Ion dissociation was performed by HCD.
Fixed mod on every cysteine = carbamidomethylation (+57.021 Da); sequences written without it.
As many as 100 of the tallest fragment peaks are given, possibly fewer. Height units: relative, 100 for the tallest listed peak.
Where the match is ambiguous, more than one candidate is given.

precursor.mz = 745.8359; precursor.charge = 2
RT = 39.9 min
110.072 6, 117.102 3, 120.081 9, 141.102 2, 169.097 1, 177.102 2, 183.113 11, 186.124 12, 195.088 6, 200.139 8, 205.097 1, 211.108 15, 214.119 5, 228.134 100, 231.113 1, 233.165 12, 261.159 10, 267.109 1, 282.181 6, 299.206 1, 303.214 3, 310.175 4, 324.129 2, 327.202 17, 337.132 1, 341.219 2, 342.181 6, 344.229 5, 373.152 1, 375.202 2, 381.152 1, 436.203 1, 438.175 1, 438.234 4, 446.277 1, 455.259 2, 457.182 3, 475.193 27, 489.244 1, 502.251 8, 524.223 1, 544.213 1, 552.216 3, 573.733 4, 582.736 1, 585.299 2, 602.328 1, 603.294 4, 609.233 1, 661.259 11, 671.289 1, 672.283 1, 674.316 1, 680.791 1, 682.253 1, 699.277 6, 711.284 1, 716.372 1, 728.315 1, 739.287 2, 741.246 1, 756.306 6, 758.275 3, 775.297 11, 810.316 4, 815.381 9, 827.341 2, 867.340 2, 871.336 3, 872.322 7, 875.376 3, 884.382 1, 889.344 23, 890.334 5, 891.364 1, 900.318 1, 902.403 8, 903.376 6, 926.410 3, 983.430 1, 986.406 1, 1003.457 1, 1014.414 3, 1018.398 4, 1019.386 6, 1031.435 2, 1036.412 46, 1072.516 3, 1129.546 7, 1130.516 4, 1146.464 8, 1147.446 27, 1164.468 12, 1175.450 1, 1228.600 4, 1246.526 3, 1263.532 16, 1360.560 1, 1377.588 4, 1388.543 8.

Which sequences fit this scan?
INVQFNNGEHGFD (99%)

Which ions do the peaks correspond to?
110.07 = immonium H, 120.08 = immonium F, 177.10 = int(GF-CO), 186.12 = int(NV-CO), 195.09 = int(HG), 200.14 = a(2), 205.10 = int(GF), 211.11 = b(2)-NH3, 214.12 = int(NV), 228.13 = b(2), 267.11 = int(EH), 299.21 = a(3), 310.18 = b(3)-NH3, 324.13 = int(GEH), 327.20 = b(3), 375.20 = int(VQF), 381.15 = int(GEHG), 438.18 = int(NGEH), 438.23 = b(4)-NH3, 455.26 = b(4), 457.18 = y(4)-H2O, 475.19 = y(4), 489.24 = int(NVQF), 573.73 = y(10)-H2O²⁺, 582.74 = y(10)²⁺, 585.30 = b(5)-NH3, 602.33 = b(5), 661.26 = y(6), 716.37 = b(6), 758.28 = y(7)-NH3, 775.30 = y(7), 871.34 = y(8)-H2O, 872.32 = y(8)-NH3, 889.34 = y(8), 1018.40 = y(9)-H2O, 1019.39 = y(9)-NH3, 1036.41 = y(9), 1146.46 = y(10)-H2O, 1147.45 = y(10)-NH3, 1164.47 = y(10), 1263.53 = y(11), 1360.56 = y(12)-NH3, 1377.59 = y(12)

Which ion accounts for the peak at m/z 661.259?
What appears at m/z 661.259 is y(6), namely the last 6 residues (GEHGFD), charge 1+.

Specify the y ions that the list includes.
y4, y6, y7, y8, y9, y10, y11 and y12.

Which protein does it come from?
Ectonucleotide pyrophosphatase/phosphodiesterase family member 7 (ENPP7, Q6UWV6), residues 344 to 356.

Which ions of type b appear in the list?
b2, b3, b4, b5 and b6.